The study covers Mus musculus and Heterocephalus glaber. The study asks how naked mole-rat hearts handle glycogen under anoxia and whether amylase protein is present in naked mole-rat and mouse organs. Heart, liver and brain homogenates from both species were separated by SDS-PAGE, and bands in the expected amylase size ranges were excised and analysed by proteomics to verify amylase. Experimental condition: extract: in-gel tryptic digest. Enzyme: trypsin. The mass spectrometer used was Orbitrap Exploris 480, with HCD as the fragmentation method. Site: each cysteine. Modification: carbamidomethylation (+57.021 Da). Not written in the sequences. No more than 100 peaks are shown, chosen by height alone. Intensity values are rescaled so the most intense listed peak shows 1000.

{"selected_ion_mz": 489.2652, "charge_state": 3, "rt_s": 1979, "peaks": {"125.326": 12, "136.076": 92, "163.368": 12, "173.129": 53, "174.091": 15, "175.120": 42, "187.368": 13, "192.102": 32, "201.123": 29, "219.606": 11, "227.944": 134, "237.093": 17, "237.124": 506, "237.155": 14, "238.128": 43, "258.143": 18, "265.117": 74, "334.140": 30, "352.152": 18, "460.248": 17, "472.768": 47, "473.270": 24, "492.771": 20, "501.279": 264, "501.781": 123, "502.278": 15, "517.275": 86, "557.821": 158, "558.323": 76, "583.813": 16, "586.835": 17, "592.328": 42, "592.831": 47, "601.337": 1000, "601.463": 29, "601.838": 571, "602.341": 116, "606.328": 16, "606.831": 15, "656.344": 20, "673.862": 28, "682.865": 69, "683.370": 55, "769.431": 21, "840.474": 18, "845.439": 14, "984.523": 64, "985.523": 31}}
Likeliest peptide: TYSLGSALRPSASR (99%)
Molecular formula: C62H104N20O21; Calculated mass: 1464.7685 Da; Explained intensity: 91%; Cleavages seen: 7 of 13; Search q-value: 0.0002; From protein: Vimentin (Vim, E3VX82); Position in protein: 37-50; Taxon: Heterocephalus glaber; Neutral mass: 1464.774 Da; Order taken from the database: S6-R9, P10-S13
Annotation: 175.120: y1; 517.275: y5; 472.768: y9++; 501.279: y10++; 557.821: y11++; 601.337: y12++; 682.865: y13++; 265.117: b2; 352.152: b3; 656.344: y6-NH3; 769.431: y7-NH3; 840.474: y8-NH3; 984.523: y10-NH3; 492.771: y10-NH3++; 592.328: y12-H2O++; 592.831: y12-NH3++; 673.862: y13-H2O++; 334.140: b3-H2O; 237.124: a2; 173.129: internal-SL-CO; 201.123: internal-SL; 258.143: internal-SLG; 136.076: immonium Y; 238.128: a2 isotope; 473.270: y9++ isotope; 501.781: y10++ isotope; 502.278: y10++ 2nd isotope; 558.323: y11++ isotope; 601.838: y12++ isotope; 602.341: y12++ 2nd isotope; 683.370: y13++ isotope; 985.523: y10-NH3 isotope